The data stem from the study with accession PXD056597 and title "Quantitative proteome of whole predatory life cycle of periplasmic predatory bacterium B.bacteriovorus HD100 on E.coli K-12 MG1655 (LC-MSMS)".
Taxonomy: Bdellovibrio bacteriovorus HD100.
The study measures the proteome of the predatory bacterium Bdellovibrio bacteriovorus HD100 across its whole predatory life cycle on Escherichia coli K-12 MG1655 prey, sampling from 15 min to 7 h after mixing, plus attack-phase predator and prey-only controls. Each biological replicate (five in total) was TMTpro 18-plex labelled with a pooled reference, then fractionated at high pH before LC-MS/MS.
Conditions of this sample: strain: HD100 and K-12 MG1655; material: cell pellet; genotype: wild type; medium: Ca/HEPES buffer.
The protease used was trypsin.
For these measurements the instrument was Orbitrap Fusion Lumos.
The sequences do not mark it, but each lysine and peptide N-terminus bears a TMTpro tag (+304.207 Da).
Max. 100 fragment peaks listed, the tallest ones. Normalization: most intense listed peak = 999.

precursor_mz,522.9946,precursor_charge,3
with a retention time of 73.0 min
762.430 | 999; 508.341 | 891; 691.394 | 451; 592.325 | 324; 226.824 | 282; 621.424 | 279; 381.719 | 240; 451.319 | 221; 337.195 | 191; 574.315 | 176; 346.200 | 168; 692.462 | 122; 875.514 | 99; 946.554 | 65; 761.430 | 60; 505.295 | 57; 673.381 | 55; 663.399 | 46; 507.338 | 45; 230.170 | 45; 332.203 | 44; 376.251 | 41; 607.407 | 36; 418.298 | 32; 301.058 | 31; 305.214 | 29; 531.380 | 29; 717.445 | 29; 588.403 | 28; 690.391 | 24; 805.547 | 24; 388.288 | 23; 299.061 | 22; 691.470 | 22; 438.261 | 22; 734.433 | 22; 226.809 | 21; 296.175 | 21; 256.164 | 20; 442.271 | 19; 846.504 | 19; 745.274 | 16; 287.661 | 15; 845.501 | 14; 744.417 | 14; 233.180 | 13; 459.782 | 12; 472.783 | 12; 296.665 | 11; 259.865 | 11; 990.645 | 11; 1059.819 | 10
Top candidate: AESVALALGK (confidence 0.99)
Mods: only the fixed ones; Cleavages seen: 9 of 9; Protein: Probable acylneuraminate cytidylyltransferase (neuA, Q6MME8); Organism: Bdellovibrio bacteriovorus
Assigned peaks:
256.164	internal ALA
305.214	whole tag
376.251	b1
451.319	y1
505.295	b2
508.341	y2
574.315	b3-H2O
592.325	b3
621.424	y3
663.399	a4
673.381	b4-H2O
691.394	b4
692.462	y4
734.433	a5
744.417	b5-H2O
762.430	b5
805.547	y5
875.514	b6
946.554	b7